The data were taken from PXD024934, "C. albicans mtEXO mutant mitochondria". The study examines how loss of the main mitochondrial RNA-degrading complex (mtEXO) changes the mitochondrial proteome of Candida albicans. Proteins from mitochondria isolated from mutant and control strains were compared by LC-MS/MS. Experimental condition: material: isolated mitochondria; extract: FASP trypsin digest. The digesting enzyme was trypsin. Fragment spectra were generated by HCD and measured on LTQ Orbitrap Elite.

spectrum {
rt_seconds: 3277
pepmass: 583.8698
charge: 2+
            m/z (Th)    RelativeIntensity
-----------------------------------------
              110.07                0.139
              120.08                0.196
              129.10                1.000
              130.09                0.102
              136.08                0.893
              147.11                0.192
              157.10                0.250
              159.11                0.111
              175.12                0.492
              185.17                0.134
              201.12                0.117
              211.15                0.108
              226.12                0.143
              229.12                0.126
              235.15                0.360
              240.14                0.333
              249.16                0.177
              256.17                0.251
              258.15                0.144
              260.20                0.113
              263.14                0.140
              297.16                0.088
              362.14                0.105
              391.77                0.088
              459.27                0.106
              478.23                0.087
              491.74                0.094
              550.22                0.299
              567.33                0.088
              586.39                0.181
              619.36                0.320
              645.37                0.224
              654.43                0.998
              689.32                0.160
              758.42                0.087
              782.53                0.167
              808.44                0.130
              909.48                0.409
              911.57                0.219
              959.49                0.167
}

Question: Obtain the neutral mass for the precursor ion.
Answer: 1165.725 Da. Working: subtract the proton mass 1.00728 from the m/z, then multiply by 2.

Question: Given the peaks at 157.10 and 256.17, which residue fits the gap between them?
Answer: Observed difference: 99.07. Matching residue: valine (V). Residue mass: 99.07.

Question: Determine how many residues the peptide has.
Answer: A total of 11 residues.

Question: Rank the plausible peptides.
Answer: GVVEKPVLLGR
Confidence: 99%

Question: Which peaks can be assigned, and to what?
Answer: 175.12 y1 +R, 654.43 y6, 782.53 y7 +K, 391.77 y7++, 911.57 y8 +E, 157.10 b2 +GV, 256.17 b3 +V, 129.10 a2

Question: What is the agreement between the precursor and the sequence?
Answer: Calculated m/z 583.8664 implies an error of +5.8 ppm.

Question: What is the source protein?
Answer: Obg-like ATPase 1 (YBN5, A0A1D8PDE8), residues 7 to 17.